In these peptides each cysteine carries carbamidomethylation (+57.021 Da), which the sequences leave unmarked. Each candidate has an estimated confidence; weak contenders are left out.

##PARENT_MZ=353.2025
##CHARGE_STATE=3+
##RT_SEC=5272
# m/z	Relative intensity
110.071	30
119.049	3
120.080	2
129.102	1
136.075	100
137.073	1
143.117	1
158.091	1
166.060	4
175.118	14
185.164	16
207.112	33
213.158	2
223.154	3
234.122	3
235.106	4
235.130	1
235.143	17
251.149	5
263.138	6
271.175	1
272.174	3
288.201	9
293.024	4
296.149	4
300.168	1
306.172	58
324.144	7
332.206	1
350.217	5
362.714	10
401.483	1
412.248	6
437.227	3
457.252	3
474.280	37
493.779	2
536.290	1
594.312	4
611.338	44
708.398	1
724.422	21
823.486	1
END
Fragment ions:
- 110.071: immonium H
- 136.075: immonium Y
- 158.091: y(1)-NH3
- 175.118: y(1)
- 185.164: internal VI-CO
- 207.112: a(2)
- 213.158: internal VI
- 223.154: internal IH-CO
- 235.106: b(2)
- 235.143: internal YV-CO
- 251.149: internal IH
- 263.138: internal YV
- 271.175: y(2)-NH3
- 272.174: internal WI-CO
- 288.201: y(2)
- 296.149: internal HW-CO
- 300.168: internal WI
- 306.172: y(4)++
- 324.144: internal HW
- 350.217: internal VIH
- 362.714: y(5)++
- 412.248: y(6)++
- 437.227: internal IHW
- 457.252: y(3)-NH3
- 474.280: y(3)
- 493.779: y(7)++
- 594.312: y(4)-NH3
- 611.338: y(4)
- 724.422: y(5)
- 823.486: y(6)
Interpretation: AYVIHWIR
Conf.: 99%
Modifications: none | Molecular formula: C52H76N14O10 | Calculated mass: 1056.5869 Da | Measured neutral mass: 1056.586 Da | Stretches of unproven order: none

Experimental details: The study asks how loss of mitochondrial tRNA and ribosomal protein genes has reshaped the mitochondrial translation machinery, by comparing proteomes of purified mitochondria, purified chloroplasts and total leaf tissue across flowering plants with different mitochondrial gene content. Two biological replicates were taken per species and sample type. This subset holds the Arabidopsis thaliana purified chloroplast replicates. Conditions of this sample: organism: Arabidopsis thaliana; strain: Col-0; material: purified chloroplasts from rosette leaves; time: about 9 weeks after sowing; medium: potting mix, short day (10 h light); extract: PreOmics iST lysis, S-trap tryptic digest. The peptides come from proteins digested with trypsin. The spectra come from Q Exactive HF, and fragmentation was by HCD.